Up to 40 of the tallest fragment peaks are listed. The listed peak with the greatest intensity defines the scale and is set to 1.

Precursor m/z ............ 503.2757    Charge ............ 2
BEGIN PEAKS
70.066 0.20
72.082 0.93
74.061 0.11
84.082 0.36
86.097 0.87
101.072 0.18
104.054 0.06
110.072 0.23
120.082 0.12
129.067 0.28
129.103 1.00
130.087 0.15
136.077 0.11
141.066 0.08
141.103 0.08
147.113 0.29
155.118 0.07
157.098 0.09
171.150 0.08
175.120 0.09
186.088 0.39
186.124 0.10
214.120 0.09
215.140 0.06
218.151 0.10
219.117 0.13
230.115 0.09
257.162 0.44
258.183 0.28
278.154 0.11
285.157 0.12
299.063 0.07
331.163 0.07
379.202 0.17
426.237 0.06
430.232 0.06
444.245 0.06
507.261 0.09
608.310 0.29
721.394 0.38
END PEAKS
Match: AGGVLTQTMK
Posterior probability: 0.99
Not ruled out: none in contention
Mods: none; Elemental formula: C42H76N12O14S; Precursor mass error: +4.4 ppm; Intensity explained: 78%; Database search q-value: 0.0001; Stretches of unproven order: A1-G2
Assigned peaks:
- 72.082: imm V
- 74.061: imm T
- 84.082: imm K-NH3
- 86.097: imm L/I
- 101.072: a2
- 104.054: imm M
- 129.067: b2
- 129.103: y1-H2O
- 130.087: y1-NH3
- 147.113: y1
- 157.098: GV internal
- 186.088: b3
- 214.120: GGV internal
- 215.140: LT internal
- 230.115: TQ internal
- 257.162: a4
- 278.154: y2
- 285.157: b4
- 331.163: TQT internal
- 379.202: y3
- 444.245: LTQT internal
- 507.261: y4
- 608.310: y5
- 721.394: y6

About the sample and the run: The study's record names Candidatus Kuenenia stuttgartensis and Candidatus Brocadia sapporoensis. Conditions of this sample: material: enrichment culture biomass. Cleaved with trypsin. Recorded with HCD fragmentation (instrument: Q Exactive).